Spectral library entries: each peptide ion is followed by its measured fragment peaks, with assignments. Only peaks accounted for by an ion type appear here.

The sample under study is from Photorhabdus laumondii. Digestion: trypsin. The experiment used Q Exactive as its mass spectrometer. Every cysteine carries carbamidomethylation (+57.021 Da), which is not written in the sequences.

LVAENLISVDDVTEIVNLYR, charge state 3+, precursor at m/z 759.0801
(159.113, 9) "internal SV-CO",
(175.119, 24) "y1+",
(183.113, 7) "internal IS-H2O",
(185.165, 33) "a2+",
(187.108, 16) "internal SV",
(199.181, 13) "internal LI-CO",
(200.139, 5) "internal NL-CO",
(201.087, 5) "internal AE",
(201.123, 7) "internal IS",
(203.103, 10) "internal TE-CO",
(213.086, 5) "internal TE-H2O",
(213.160, 27) "b2+",
(227.176, 10) "internal LI",
(228.135, 7) "internal NL",
(231.098, 20) "internal TE",
(284.197, 8) "b3+",
(302.134, 8) "internal SVD",
(315.130, 11) "internal AEN",
(321.155, 5) "y2-NH3+",
(330.130, 9) "internal VDD",
(338.183, 30) "y2+",
(341.219, 7) "internal NLI",
(357.176, 6) "internal ENL",
(413.240, 7) "b4+",
(417.162, 17) "internal SVDD",
(428.214, 15) "internal AENL",
(451.266, 15) "y3+",
(510.256, 8) "b5-NH3+",
(527.283, 12) "b5+",
(548.285, 6) "y4-NH3+",
(565.310, 63) "y4+",
(612.378, 6) "a6+",
(623.342, 16) "b6-NH3+",
(640.368, 33) "b6+",
(664.378, 100) "y5+",
(736.426, 15) "b7-NH3+",
(753.455, 23) "b7+",
(777.463, 72) "y6+",
(822.474, 9) "b8-H2O+",
(840.487, 6) "b8+",
(906.506, 59) "y7+",
(921.543, 7) "b9-H2O+",
(1007.554, 92) "y8+",
(1106.621, 8) "y9+",
(1169.605, 16) "b11+",
(1221.649, 9) "y10+",
(1336.680, 15) "y11+",
(1522.784, 8) "y13+"
Confidence in the match: confident

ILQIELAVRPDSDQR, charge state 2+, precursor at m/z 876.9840
(175.119, 8) "y1+",
(199.180, 3) "a2+",
(227.175, 2) "b2+",
(242.150, 2) "internal LQ",
(285.167, 2) "y2-H2O+",
(286.150, 3) "y2-NH3+",
(303.178, 100) "y2+",
(355.234, 6) "b3+",
(484.279, 1) "internal LQIE",
(505.236, 20) "y4+",
(522.265, 1) "y9++",
(578.807, 5) "y10++",
(597.360, 2) "b5+",
(699.868, 1) "y12++",
(710.448, 1) "b6+",
(717.316, 6) "y6+",
(763.897, 2) "y13++",
(781.483, 1) "b7+",
(867.981, 4) "parent-H2O++",
(868.476, 6) "parent-NH3++",
(955.457, 2) "y8-NH3+",
(1026.500, 4) "y9-NH3+",
(1036.655, 4) "b9+",
(1139.585, 3) "y10-NH3+",
(1140.571, 1) "y10-NH3+ isotope",
(1248.733, 18) "b11+",
(1268.625, 3) "y11-NH3+",
(1381.704, 2) "y12-NH3+",
(1450.792, 59) "b13+",
(1578.851, 2) "b14+"
Confidence in the match: confident

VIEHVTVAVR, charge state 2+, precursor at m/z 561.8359
(86.097, 50) "imm(L/I)",
(110.072, 40) "imm(H)",
(175.119, 26) "y1+",
(185.165, 88) "a2+",
(209.140, 7) "internal HV-CO",
(213.160, 40) "b2+",
(237.135, 12) "internal HV",
(239.115, 4) "internal EH-CO",
(243.135, 4) "internal IE",
(249.099, 21) "internal EH-H2O",
(257.162, 4) "y2-NH3+",
(267.109, 28) "internal EH",
(274.188, 4) "y2+",
(342.202, 6) "b3+",
(345.225, 14) "y3+",
(348.169, 5) "internal EHV-H2O",
(366.177, 15) "internal EHV",
(380.192, 7) "internal IEH",
(391.238, 80) "y7++",
(444.293, 13) "y4+",
(446.754, 34) "y8-H2O++",
(451.267, 15) "a4+",
(455.759, 44) "y8++",
(479.261, 27) "b4+",
(480.271, 5) "b4+ isotope",
(512.306, 25) "y9++",
(545.341, 100) "y5+",
(550.335, 6) "a5+",
(552.833, 6) "parent-H2O++",
(578.330, 11) "b5+",
(644.409, 83) "y6+",
(781.468, 49) "y7+",
(892.505, 6) "y8-H2O+",
(893.496, 3) "y8-H2O+ isotope",
(910.511, 70) "y8+"
Confidence in the match: confident